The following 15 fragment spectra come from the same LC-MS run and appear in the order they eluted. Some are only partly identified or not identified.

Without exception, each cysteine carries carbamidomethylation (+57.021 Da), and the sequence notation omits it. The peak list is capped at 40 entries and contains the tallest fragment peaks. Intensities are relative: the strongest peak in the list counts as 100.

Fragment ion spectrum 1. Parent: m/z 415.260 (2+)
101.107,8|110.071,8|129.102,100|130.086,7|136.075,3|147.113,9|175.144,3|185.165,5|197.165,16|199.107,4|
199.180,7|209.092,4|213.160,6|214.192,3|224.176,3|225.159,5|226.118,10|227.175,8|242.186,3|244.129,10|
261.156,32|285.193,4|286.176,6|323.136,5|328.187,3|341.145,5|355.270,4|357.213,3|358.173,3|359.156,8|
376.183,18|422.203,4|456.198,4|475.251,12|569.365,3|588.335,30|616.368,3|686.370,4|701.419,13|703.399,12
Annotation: 147.113 [y1]; 261.156 [y2]; 376.183 [y3]; 475.251 [y4]; 588.335 [y5]; 701.419 [y6]; 242.186 [b2]; 355.270 [b3]; 569.365 [b5]; 129.102 [y1-H2O]; 130.086 [y1-NH3]; 244.129 [y2-NH3]; 358.173 [y3-H2O]; 359.156 [y3-NH3]; 224.176 [b2-H2O]; 225.159 [b2-NH3]; 101.107 [a1]; 214.192 [a2]; 185.165 [internal-IV-CO]; 199.180 [internal-II-CO]; 213.160 [internal-IV]; 227.175 [internal-II]; 328.187 [internal-IVD]
First choice: KIIVDNK
Estimated confidence: 0.99

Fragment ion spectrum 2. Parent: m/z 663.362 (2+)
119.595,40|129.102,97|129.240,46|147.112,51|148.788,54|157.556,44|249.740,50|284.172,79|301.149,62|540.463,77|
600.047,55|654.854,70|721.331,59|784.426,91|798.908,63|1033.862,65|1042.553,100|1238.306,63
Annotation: 147.112 [y1]; 284.172 [y2]; 784.426 [y7]; 301.149 [b3]; 1042.553 [b10]; 129.102 [y1-H2O]; 654.854 [precursor-NH3++]
First choice: KGDQIISVSNHK
Estimated confidence: 0.90

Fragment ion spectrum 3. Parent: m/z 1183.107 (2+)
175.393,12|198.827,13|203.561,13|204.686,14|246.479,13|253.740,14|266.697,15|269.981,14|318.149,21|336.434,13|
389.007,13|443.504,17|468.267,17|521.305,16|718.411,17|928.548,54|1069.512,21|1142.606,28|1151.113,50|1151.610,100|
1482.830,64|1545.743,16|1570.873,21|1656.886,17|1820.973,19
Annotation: 468.267 [y4]; 718.411 [y6]; 928.548 [y8]; 1482.830 [y13]; 1656.886 [y15]; 318.149 [b3]; 1151.113 [precursor-CH4SO++]; 1151.610 [precursor-CH4SO++ 13C]
First choice: AVM(ox)VEYSSPNTNKPLHLGHVR
Estimated confidence: 0.90

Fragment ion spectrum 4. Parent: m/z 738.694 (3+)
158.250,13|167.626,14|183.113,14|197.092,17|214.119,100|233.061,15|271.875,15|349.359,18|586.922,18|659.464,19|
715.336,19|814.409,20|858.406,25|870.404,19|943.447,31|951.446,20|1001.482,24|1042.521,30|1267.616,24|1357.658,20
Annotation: 715.336 [y6]; 814.409 [y7]; 943.447 [y8]; 1042.521 [y9]; 1357.658 [y12]; 858.406 [y15++]; 951.446 [y16++]; 214.119 [b2]; 197.092 [b2-NH3]
First choice: VNVWDDKSEVVEVNHETSK
Estimated confidence: 0.90

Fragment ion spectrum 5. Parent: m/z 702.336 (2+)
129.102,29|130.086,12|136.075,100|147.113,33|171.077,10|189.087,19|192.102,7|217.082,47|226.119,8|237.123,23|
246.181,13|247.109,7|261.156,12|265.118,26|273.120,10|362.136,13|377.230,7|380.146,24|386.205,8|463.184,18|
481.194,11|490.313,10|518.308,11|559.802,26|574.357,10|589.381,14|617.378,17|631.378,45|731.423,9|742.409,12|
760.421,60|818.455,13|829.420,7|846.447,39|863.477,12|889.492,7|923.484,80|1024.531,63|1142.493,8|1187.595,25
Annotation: 147.113 [y1]; 246.181 [y2]; 574.357 [y5]; 631.378 [y6]; 760.421 [y7]; 923.484 [y8]; 1024.531 [y9]; 1187.595 [y10]; 217.082 [b2]; 380.146 [b3]; 481.194 [b4]; 129.102 [y1-H2O]; 130.086 [y1-NH3]; 742.409 [y7-H2O]; 362.136 [b3-H2O]; 463.184 [b4-H2O]; 189.087 [a2]; 237.123 [internal-YT-CO]; 247.109 [internal-YT-H2O]; 265.118 [internal-YT]; 273.120 [internal-GSQ]; 386.205 [internal-GSQI]; 136.075 [Y immonium]
First choice: TDYTYEGSQIVK
Estimated confidence: 0.99

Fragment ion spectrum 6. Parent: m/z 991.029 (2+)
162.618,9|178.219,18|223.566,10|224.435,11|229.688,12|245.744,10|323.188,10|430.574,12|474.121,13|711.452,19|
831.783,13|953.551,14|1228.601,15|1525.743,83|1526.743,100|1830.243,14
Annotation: 711.452 [y6]; 953.551 [y8]; 1228.601 [y10]; 1525.743 [y13]; 1526.743 [y13 13C]
First choice: KITLPAECDNQPVVQIR
Estimated confidence: 0.90

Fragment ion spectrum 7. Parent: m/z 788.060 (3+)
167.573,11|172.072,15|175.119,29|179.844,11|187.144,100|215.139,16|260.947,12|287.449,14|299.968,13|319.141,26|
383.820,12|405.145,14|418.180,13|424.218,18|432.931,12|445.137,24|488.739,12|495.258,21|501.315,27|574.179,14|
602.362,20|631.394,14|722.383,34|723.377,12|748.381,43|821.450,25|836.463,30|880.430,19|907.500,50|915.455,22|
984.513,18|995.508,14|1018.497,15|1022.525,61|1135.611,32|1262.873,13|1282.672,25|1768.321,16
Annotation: 175.119 [y1]; 501.315 [y4]; 602.362 [y5]; 836.463 [y7]; 907.500 [y8]; 1022.525 [y9]; 1135.611 [y10]; 1282.672 [y11]; 915.455 [y18++]; 215.139 [b2]; 187.144 [a2]; 172.072 [internal-NG]; 319.141 [internal-NGF]
First choice: TINGFAGSGSTSFIDASFTPTKR
Estimated confidence: 0.90

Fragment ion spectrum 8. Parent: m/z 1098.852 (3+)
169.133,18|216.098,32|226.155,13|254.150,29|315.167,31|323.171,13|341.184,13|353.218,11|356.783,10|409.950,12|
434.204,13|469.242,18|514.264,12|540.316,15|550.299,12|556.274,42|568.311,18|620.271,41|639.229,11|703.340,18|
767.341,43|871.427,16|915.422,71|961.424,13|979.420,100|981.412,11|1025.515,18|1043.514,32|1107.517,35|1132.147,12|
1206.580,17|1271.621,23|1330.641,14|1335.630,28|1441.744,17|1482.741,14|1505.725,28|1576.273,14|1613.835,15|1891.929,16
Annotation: 620.271 [y6]; 767.341 [y7]; 979.420 [y9]; 1107.517 [y10]; 1206.580 [y11]; 1335.630 [y12]; 1505.725 [y14]; 254.150 [b3]; 341.184 [b4]; 469.242 [b5]; 568.311 [b6]; 556.274 [y6-CH4SO]; 703.340 [y7-CH4SO]; 915.422 [y9-CH4SO]; 1043.514 [y10-CH4SO]; 1271.621 [y12-CH4SO]; 1441.744 [y14-CH4SO]; 323.171 [b4-H2O]; 550.299 [b6-H2O]; 226.155 [a3]; 540.316 [a6]; 216.098 [internal-SQ]; 315.167 [internal-VSQ]
First choice: GPVSQVVEEDNSVYNTAGIEVKPDFPGGM(ox)DK
Estimated confidence: 0.90

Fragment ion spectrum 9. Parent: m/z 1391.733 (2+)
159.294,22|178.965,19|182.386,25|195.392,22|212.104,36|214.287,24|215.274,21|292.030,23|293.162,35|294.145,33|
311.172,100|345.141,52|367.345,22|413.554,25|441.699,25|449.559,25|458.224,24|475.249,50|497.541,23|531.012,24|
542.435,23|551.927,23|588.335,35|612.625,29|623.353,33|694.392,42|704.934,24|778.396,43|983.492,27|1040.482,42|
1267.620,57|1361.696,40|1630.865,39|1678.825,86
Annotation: 475.249 [y5]; 588.335 [y6]; 1361.696 [y13]; 1630.865 [y16]; 212.104 [b2]; 311.172 [b3]; 623.353 [b6]; 694.392 [b7]; 458.224 [y5-NH3]; 293.162 [b3-H2O]; 294.145 [b3-NH3]
First choice: NPVIQAASATQAGVINTTSLQELGGVDK
Estimated confidence: 0.90

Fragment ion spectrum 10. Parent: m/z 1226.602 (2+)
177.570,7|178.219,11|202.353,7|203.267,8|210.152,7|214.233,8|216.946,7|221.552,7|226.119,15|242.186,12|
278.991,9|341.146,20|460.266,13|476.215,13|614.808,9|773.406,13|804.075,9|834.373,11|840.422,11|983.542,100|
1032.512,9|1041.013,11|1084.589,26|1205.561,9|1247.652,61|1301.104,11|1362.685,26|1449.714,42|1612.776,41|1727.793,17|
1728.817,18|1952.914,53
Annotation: 460.266 [y3]; 773.406 [y6]; 983.542 [y8]; 1084.589 [y9]; 1247.652 [y10]; 1362.685 [y11]; 1449.714 [y12]; 1612.776 [y13]; 1727.793 [y14]; 1952.914 [y16]; 1041.013 [y17++]; 840.422 [b7]; 226.119 [internal-PQ]; 242.186 [internal-IK]; 341.146 [internal-PQD]
First choice: (pyro)-QFIKPQDYSDYTPINQAVWR
Estimated confidence: 0.99

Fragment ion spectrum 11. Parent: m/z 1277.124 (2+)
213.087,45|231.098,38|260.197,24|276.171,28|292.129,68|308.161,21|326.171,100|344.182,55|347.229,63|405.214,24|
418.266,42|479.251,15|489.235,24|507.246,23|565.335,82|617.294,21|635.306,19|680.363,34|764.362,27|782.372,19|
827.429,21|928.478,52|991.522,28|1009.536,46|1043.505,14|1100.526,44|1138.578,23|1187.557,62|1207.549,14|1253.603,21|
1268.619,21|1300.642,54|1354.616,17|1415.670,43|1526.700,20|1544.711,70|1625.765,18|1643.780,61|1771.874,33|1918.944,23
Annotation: 260.197 [y2]; 347.229 [y3]; 418.266 [y4]; 565.335 [y5]; 680.363 [y6]; 827.429 [y7]; 928.478 [y8]; 1043.505 [y9]; 1100.526 [y10]; 1187.557 [y11]; 1300.642 [y12]; 1415.670 [y13]; 1544.711 [y14]; 1643.780 [y15]; 1771.874 [y16]; 1918.944 [y17]; 231.098 [b2]; 344.182 [b3]; 507.246 [b4]; 635.306 [b5]; 782.372 [b6]; 1009.536 [b8]; 1138.578 [b9]; 1253.603 [b10]; 1625.765 [b14]; 1526.700 [y14-H2O]; 213.087 [b2-H2O]; 326.171 [b3-H2O]; 489.235 [b4-H2O]; 617.294 [b5-H2O]; 764.362 [b6-H2O]; 991.522 [b8-H2O]; 479.251 [a4]; 1268.619 [precursor-NH3++]; 276.171 [internal-FK]; 292.129 [internal-YQ]; 405.214 [internal-IYQ]
First choice: ETIYQFKVEDLSGDTFDFASLK
Estimated confidence: 0.99

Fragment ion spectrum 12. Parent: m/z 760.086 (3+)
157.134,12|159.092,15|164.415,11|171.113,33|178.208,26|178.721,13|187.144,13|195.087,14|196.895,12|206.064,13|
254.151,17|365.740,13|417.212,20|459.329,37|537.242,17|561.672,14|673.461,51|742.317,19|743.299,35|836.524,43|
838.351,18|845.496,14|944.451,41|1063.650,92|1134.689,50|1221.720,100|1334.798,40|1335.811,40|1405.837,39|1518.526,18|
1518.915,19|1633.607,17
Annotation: 459.329 [y4]; 673.461 [y6]; 836.524 [y7]; 1063.650 [y10]; 1134.689 [y11]; 1221.720 [y12]; 1334.798 [y13]; 1405.837 [y14]; 1518.915 [y15]; 171.113 [b2]; 944.451 [b9]; 742.317 [b7-H2O]; 743.299 [b7-NH3]; 159.092 [W immonium]; 1335.811 [y13 13C]
First choice: IGSDSNWLAISAGGLYTIALKK
Estimated confidence: 0.90

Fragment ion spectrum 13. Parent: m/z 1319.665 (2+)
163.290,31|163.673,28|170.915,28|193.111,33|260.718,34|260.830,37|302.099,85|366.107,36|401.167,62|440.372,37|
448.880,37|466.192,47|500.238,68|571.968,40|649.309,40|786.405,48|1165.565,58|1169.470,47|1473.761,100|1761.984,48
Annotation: 1473.761 [y13]; 302.099 [b3]; 401.167 [b4]; 500.238 [b5]; 1165.565 [b11]
First choice: DADVVMLGNLHPLVQSSVLDQMEK
Estimated confidence: 0.60
Competing matches: none of these (0.40)

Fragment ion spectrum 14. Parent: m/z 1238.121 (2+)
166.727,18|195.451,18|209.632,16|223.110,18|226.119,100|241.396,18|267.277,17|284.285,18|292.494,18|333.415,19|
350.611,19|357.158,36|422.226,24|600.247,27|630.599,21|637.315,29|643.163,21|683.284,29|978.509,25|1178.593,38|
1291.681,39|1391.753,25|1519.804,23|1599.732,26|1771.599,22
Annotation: 422.226 [y4]; 637.315 [y6]; 978.509 [y9]; 1178.593 [y11]; 1291.681 [y12]; 1519.804 [y14]; 357.158 [internal-PQM]; 600.247 [internal-PQMQD]
First choice: AIPQMQDTAEVLAELDLSQTSSK
Estimated confidence: 0.90

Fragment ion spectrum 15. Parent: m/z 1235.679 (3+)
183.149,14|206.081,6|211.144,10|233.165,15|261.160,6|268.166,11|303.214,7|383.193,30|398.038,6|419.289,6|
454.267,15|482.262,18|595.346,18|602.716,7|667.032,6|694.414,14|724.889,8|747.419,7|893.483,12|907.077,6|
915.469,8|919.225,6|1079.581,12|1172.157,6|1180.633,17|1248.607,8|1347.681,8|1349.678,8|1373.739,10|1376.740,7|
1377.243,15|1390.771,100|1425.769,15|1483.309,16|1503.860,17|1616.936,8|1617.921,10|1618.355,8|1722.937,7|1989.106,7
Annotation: 303.214 [y2]; 893.483 [y7]; 1079.581 [y9]; 1180.633 [y10]; 1390.771 [y12]; 1503.860 [y13]; 1616.936 [y14]; 1989.106 [y17]; 1425.769 [y25++]; 1722.937 [y31++]; 261.160 [b2]; 1373.739 [y12-NH3]; 233.165 [a2]; 183.149 [internal-IP-CO]; 211.144 [internal-IP]; 268.166 [internal-PLG]; 383.193 [internal-PLGD]; 482.262 [internal-PLGDV]; 595.346 [internal-PLGDVI]
First choice: FIPLGDVIVGDNLYSIDKEIIPITSVFINSEKR
Estimated confidence: 0.90

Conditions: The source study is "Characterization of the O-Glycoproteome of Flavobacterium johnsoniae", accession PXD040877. Material from Flavobacterium johnsoniae UW101 was analysed. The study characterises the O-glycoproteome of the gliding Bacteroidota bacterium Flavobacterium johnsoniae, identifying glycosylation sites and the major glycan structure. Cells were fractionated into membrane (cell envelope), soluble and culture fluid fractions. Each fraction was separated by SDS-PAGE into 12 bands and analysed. Recorded for this sample: strain: UW101; extract: SDS-PAGE gel bands, trypsin digest. The proteins were cleaved with trypsin. The instrument used was Orbitrap Fusion Lumos.